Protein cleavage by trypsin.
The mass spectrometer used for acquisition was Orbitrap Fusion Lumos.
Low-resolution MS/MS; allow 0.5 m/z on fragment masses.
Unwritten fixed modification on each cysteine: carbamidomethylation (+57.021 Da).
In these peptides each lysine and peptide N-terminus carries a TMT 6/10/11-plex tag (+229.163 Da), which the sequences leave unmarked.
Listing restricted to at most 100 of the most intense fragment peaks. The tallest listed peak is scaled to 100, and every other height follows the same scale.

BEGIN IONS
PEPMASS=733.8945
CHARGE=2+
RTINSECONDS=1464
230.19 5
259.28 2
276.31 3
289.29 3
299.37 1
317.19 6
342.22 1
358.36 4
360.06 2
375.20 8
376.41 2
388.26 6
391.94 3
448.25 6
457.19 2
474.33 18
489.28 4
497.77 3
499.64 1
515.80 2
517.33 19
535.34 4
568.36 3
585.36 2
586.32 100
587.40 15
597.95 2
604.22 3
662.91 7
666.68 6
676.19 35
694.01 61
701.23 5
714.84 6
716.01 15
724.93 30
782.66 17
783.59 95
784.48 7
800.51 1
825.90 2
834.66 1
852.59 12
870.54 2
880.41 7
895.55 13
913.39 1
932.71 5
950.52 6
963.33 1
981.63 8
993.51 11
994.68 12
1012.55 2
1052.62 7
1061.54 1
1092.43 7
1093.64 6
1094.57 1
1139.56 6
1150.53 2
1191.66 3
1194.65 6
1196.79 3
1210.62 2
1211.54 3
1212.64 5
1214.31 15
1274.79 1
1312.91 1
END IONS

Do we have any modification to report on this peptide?
Yes, the peptide is modified: phosphorylation on S4.

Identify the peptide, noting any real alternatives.
1. SAES[+79.9663]PVLVVTR - 0.99

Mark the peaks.
- y2, 276.31
- y3, 375.20
- y4, 474.33
- y5, 587.40
- y7, 783.59
- y8, 950.52
- y10, 1150.53
- b1, 317.19
- b2, 388.26
- b3, 517.33
- b6, 880.41
- b7, 993.51
- b8, 1092.43
- b9, 1191.66
- y8-H3PO4, 852.59
- y9-H3PO4, 981.63
- y9-H2O, 1061.54
- y10-H3PO4, 1052.62
- b4-H3PO4, 586.32
- b7-H3PO4, 895.55
- b8-H3PO4, 994.68
- b9-H3PO4, 1093.64
- b10-H3PO4, 1194.65
- a1, 289.29
- a3, 489.28
- precursor-H2O²⁺, 724.93
- y7 iso1, 784.48
- b9-H3PO4 iso1, 1094.57

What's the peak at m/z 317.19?
m/z 317.19 is assigned as b1, that is, the first residue (S), charge 1+.

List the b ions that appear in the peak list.
b1, b2, b3, b6, b7, b8 and b9.